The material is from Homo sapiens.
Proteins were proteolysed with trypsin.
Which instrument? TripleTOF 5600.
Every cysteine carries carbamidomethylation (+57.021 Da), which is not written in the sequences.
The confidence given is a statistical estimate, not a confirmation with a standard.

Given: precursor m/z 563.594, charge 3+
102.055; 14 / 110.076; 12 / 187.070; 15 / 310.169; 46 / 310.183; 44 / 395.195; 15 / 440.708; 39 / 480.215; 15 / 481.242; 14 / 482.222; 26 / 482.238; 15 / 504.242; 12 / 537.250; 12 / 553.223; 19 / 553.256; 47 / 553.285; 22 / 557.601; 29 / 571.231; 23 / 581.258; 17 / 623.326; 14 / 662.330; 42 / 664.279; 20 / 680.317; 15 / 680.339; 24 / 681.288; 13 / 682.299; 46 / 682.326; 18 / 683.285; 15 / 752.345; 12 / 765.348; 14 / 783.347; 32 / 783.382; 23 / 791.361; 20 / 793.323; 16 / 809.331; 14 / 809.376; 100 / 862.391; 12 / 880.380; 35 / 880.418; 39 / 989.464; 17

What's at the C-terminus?
Lysine, K.

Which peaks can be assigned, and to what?
y2 +YK at 310.169 | y4 +GD at 482.222 | y5 +A at 553.256 | y6 +E at 682.299 | y7 +T at 783.347 | y8 +P at 880.418 | y8++ at 440.708 | b2 +AD at 187.070 | b5 +GVH at 480.215 | b6 +T at 581.258 | b7 +V at 680.339 | b8 +E at 809.376 | b10++ +PT at 504.242 | y6-H2O at 664.279 | y7-H2O at 765.348 | y8-H2O at 862.391 | b7-H2O at 662.330 | b8-H2O at 791.361 | b10-H2O at 989.464 | b14-H2O++ at 681.288 | parent-H2O+++ at 557.601 | internal PTEAGD at 571.231 | immonium E at 102.055

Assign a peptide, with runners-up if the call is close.
1) ADGVHTVEPTEAGDYK: 0.99

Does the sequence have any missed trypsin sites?
It has none.

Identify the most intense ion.
m/z 809.376 is assigned as b8, that is, the first 8 residues (ADGVHTVE), charge 1+.